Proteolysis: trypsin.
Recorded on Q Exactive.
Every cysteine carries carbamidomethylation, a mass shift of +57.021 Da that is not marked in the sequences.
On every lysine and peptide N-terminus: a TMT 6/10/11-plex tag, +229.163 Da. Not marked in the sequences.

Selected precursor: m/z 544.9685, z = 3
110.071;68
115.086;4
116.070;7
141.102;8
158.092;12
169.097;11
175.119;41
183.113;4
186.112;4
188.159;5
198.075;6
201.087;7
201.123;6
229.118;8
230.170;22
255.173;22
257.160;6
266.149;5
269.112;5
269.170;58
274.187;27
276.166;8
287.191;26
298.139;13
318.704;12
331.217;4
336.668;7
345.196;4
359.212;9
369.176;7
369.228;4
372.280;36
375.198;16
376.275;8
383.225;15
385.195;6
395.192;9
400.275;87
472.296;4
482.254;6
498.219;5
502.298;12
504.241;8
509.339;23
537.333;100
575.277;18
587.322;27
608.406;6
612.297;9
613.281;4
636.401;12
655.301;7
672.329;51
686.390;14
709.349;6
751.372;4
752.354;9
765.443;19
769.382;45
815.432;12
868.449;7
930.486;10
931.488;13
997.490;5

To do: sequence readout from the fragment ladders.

Since the precursor at m/z 544.9685 has charge 3+, its neutral mass is 1631.884 Da.

Start at 19.018 (water plus a proton) and follow the y series from the C-terminus:
y1 175.119: +156.101 = R
y3 375.198: +200.079 = possibly A + E (order not shown)
y4 504.241: +129.043 = E
y5 575.277: +71.036 = A
y6 672.329: +97.052 = P
y7 769.382: +97.053 = P
y8 868.449: +99.067 = V
y9 997.490: +129.041 = E
Difference between MH+ and the last y ion: 635.40 = a gap of unknown composition

Reading from the N-terminal end, the b series starts at a proton (1.007):
b1 287.191: +286.184 = G with the terminal +229.16
b2 400.275: +113.084 = L/I
b3 537.333: +137.058 = H
b4 636.401: +99.068 = V
b5 765.443: +129.042 = E

Partial sequence: GLHVEVPPAE<gap 200.079>R. Mass does not tell L from I, so L stands for either.

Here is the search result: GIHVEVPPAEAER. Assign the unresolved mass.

200.079 = AE (calculated 200.080)
Total: 1631.883 Da calculated, 1631.884 Da from the precursor.

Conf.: 99%
What each peak is: imm(H) (110.071), internal-PA-CO (141.102), y1-NH3 (158.092), internal-PA (169.097), y1 (175.119), internal-AE (201.087), internal-VE-CO (201.123), internal-VE (229.118), cleaved tag (230.170), internal-PPA (266.149), b3 2+ (269.170), b1 (287.191), internal-PAE (298.139), b4 2+ (318.704), y6 2+ (336.668), internal-PAEA (369.176), a2 (372.280), y3 (375.198), b5 2+ (383.225), y7 2+ (385.195), internal-PPAE (395.192), b2 (400.275), internal-PAEAE (498.219), y4 (504.241), a3 (509.339), b3 (537.333), y5 (575.277), a4 (608.406), b4 (636.401), y6-NH3 (655.301), y6 (672.329), y7-H2O (751.372), y7-NH3 (752.354), b5 (765.443), y7 (769.382), y8 (868.449), y9 (997.490)
Apparently also in the isolation window: EIDVEVR [z=2] - y2 (274.187), b2 (472.296), y4 (502.298), b3 (587.322), b4 (686.390), b5 (815.432)